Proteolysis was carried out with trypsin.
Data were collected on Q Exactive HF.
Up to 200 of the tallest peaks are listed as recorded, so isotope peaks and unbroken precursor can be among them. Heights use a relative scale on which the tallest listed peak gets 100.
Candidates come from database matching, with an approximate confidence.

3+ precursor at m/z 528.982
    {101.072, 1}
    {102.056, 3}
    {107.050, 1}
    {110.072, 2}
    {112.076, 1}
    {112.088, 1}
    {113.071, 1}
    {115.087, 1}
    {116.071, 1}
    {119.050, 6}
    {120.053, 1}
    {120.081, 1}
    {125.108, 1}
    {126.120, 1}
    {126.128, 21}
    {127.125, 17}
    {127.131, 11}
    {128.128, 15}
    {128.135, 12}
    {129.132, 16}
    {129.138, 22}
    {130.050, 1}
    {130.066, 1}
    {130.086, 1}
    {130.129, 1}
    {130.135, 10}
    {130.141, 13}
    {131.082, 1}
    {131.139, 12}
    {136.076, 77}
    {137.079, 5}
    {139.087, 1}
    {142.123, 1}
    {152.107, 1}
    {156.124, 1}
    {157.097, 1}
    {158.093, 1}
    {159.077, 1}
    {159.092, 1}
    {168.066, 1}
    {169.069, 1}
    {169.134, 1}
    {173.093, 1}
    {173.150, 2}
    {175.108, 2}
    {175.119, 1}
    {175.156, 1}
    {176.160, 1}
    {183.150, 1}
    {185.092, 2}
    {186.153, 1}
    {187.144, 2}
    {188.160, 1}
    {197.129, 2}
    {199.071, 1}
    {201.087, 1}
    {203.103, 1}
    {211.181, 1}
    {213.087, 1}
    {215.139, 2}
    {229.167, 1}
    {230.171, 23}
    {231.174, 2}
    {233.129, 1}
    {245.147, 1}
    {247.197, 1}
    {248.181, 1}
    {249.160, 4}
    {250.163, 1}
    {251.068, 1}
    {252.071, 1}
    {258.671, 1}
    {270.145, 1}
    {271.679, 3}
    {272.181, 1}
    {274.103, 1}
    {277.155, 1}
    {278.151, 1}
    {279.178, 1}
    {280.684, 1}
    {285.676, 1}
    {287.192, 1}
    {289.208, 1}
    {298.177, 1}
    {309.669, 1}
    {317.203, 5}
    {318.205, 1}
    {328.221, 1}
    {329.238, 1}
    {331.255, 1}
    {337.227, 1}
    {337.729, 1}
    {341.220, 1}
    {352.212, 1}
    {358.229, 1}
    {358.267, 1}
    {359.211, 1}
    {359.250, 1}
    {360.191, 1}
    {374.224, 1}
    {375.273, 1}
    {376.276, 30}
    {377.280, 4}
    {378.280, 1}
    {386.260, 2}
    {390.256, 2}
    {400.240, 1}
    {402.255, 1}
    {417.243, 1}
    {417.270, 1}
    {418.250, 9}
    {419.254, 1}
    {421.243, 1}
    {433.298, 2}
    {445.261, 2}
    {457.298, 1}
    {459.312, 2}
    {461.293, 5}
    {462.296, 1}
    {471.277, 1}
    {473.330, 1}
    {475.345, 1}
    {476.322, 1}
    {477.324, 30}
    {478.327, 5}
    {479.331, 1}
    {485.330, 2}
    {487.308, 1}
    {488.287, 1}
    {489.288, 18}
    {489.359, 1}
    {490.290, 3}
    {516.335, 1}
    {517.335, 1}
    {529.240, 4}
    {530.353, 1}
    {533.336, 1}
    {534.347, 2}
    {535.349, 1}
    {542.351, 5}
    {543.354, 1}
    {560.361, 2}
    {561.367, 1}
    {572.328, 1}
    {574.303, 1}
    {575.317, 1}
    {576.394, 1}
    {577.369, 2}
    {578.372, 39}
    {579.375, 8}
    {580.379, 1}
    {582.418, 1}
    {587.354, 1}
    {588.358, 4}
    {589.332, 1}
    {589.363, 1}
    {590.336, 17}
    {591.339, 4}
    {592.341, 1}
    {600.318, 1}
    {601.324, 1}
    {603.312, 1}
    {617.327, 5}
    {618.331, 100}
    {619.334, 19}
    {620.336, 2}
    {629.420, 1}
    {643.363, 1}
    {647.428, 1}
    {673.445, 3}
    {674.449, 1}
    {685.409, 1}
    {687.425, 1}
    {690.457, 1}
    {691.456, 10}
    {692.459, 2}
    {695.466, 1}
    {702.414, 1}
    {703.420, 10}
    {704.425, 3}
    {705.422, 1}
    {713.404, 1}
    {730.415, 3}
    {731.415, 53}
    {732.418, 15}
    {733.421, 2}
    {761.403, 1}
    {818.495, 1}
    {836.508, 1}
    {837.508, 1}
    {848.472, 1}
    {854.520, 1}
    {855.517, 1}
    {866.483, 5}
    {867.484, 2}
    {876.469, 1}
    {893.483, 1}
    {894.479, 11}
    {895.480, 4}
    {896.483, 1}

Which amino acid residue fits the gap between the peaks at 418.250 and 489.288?
The peaks are 71.038 apart, matching alanine (A) with residue mass 71.037.

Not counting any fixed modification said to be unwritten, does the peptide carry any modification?
Yes. The peptide carries the following: a TMT 6/10/11-plex tag on the N-terminus and a TMT 6/10/11-plex tag on K10.

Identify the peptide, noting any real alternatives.
1. [TMT6plex]-STAELYLTTK[TMT6plex] (near certain, 99%)

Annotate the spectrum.
376.276 y1 | 477.324 y2 | 578.372 y3 | 691.456 y4 | 854.520 y5 | 317.203 b1 | 418.250 b2 | 489.288 b3 | 618.331 b4 | 731.415 b5 | 894.479 b6 | 358.267 y1-H2O | 359.250 y1-NH3 | 459.312 y2-H2O | 560.361 y3-H2O | 280.684 y3-H2O++ | 673.445 y4-H2O | 337.227 y4-H2O++ | 836.508 y5-H2O | 400.240 b2-H2O | 471.277 b3-H2O | 600.318 b4-H2O | 713.404 b5-H2O | 876.469 b6-H2O | 289.208 a1 | 390.256 a2 | 461.293 a3 | 590.336 a4 | 703.420 a5 | 866.483 a6 | 173.093 TA internal | 175.108 TT-CO internal | 185.092 TT-H2O internal | 187.144 LT-CO internal | 197.129 LT-H2O internal | 201.087 AE internal | 203.103 TT internal | 215.139 LT internal | 249.160 LY-CO internal | 277.155 LY internal | 102.056 imm E | 136.076 imm Y | 230.171 whole tag | 126.120 reporter | 126.128 reporter | 127.125 reporter | 127.131 reporter | 128.128 reporter | 128.135 reporter | 129.132 reporter | 129.138 reporter | 130.129 reporter | 130.135 reporter | 130.141 reporter | 131.139 reporter | 137.079 imm Y M+1 | 231.174 whole tag M+1 | 250.163 LY-CO internal M+1 | 318.205 b1 M+1 | 337.729 y4-H2O++ M+1 | 377.280 y1 M+1 | 378.280 y1 M+2 | 419.254 b2 M+1 | 462.296 a3 M+1 | 478.327 y2 M+1 | 479.331 y2 M+2 | 490.290 b3 M+1 | 561.367 y3-H2O M+1 | 579.375 y3 M+1 | 580.379 y3 M+2 | 591.339 a4 M+1 | 592.341 a4 M+2 | 601.324 b4-H2O M+1 | 619.334 b4 M+1 | 620.336 b4 M+2 | 674.449 y4-H2O M+1 | 692.459 y4 M+1 | 704.425 a5 M+1 | 732.418 b5 M+1 | 733.421 b5 M+2 | 837.508 y5-H2O M+1 | 855.517 y5 M+1 | 867.484 a6 M+1 | 895.480 b6 M+1 | 896.483 b6 M+2

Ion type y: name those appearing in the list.
y1, y2, y3, y4 and y5.

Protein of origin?
Titin (Ttn, A2ASS6), residues 9805 to 9814.